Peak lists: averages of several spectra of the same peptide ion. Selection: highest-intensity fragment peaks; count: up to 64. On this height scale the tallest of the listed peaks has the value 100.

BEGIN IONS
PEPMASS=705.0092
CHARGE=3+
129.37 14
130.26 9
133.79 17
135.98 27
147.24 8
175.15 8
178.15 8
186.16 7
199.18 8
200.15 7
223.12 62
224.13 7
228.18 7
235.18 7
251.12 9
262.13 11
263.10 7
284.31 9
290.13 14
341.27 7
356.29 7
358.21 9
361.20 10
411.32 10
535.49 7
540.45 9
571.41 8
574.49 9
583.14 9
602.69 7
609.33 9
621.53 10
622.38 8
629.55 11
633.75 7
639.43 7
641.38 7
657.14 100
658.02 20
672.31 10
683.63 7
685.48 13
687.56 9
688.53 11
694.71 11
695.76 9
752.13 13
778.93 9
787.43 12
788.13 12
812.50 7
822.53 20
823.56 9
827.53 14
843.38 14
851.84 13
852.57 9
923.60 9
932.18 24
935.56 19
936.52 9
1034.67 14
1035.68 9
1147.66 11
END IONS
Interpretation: SYC[Carbamidomethyl]EANLQLVIHNSEAHK (confident)
Chemical formula: C90H141N27O30S
Stretches of unproven order: S1-Y2, N6-Q8, S14-E15
Fragment assignments: [(147.24, "y1"), (284.31, "y2"), (178.15, "y3++"), (571.41, "y5"), (685.48, "y6"), (822.53, "y7"), (935.56, "y8"), (1034.67, "y9"), (1147.66, "y10"), (574.49, "y10++"), (752.13, "y13++"), (787.43, "y14++"), (932.18, "y16++"), (251.12, "b2"), (411.32, "b3"), (540.45, "b9++"), (629.55, "y11-H2O++"), (223.12, "a2"), (823.56, "y7 iso1"), (936.52, "y8 iso1"), (1035.68, "y9 iso1")]

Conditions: The biological source of the sample is Zea mays. The fragments were produced by HCD. Expect fragment mass errors of up to 0.5 m/z.